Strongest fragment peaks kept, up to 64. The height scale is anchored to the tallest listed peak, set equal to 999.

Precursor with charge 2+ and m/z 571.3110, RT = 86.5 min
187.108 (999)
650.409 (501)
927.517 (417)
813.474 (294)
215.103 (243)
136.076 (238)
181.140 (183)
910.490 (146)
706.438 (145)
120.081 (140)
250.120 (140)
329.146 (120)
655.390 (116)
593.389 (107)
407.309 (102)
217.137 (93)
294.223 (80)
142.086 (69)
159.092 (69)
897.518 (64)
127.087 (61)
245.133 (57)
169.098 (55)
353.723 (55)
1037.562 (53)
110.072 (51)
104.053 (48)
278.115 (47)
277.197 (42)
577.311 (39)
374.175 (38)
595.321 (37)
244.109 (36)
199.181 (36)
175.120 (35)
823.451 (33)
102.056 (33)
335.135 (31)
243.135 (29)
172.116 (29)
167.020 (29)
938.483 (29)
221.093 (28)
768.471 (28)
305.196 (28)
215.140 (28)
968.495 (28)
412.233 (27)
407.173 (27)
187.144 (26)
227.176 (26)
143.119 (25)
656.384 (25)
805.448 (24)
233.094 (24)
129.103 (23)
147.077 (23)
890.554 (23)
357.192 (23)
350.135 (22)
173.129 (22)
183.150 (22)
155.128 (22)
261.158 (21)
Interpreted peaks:
136.08: Imm-Y
159.09: Imm-W
181.14: y1
187.11: a2
199.18: internal II-CO
215.10: b2
221.09: internal YG
227.18: internal II
244.11: internal GW
250.12: internal NY-CO
277.20: y2-NH3
278.12: internal NY
294.22: y2
329.15: b3
335.14: internal NYG
357.19: internal GWI
407.17: internal YGW
407.31: y3
593.39: y4
650.41: y5
813.47: y6
910.49: y7-NH3
927.52: y7
Match: DVNYGWIIR(+6.02)
Confidence: confident
Modified residues: a heavy SILAC label on R9; Bonds covered: 7 of 8; Precursor neutral mass: 1140.607 Da

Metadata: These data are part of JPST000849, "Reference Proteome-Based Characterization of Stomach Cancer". Derived from Homo sapiens. Proteolysis was carried out with trypsin. MS instrument: Q Exactive | fragmentation: HCD.